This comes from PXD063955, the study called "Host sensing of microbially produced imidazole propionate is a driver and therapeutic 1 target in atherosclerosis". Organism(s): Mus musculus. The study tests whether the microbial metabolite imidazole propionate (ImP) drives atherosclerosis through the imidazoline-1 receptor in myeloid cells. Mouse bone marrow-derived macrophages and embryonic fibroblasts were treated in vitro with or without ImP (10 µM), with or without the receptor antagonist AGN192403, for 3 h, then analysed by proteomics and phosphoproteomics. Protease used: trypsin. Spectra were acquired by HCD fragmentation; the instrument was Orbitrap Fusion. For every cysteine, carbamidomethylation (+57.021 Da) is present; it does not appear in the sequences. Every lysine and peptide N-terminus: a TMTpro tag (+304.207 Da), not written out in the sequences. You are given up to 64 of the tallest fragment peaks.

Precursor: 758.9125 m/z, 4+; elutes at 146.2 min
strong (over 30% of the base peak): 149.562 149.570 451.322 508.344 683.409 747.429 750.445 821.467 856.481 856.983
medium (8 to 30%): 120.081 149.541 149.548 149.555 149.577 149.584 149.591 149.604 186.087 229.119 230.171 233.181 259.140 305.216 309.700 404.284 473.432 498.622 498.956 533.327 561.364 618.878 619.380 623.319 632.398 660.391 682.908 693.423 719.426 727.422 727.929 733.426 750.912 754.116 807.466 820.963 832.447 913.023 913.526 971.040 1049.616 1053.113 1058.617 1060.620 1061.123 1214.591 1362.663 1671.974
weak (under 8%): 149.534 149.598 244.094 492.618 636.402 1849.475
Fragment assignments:
mz,ion
508.344,y2
856.983,b10++ 13C
747.429,b8++
856.481,b10++
451.322,y1
821.467,b9++ 13C
750.445,y5
619.380,y3-NH3
913.526,b11++ 13C
820.963,b9++
120.081,imm(F)
305.216,whole tag
561.364,b5++
913.023,b11++
533.327,b2
618.878,b6++
682.908,b7++
404.284,b1
632.398,b3
693.423,y4
733.426,y5-NH3
229.119,int(EV)
186.087,int(GQ)
636.402,y3
244.094,int(DQ)
Peptide candidates: {"VEVGKDQEFAIDTNGAGGQGK": "very likely, 90%"}
Explained intensity: 56%
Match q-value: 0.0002
Species: Mus musculus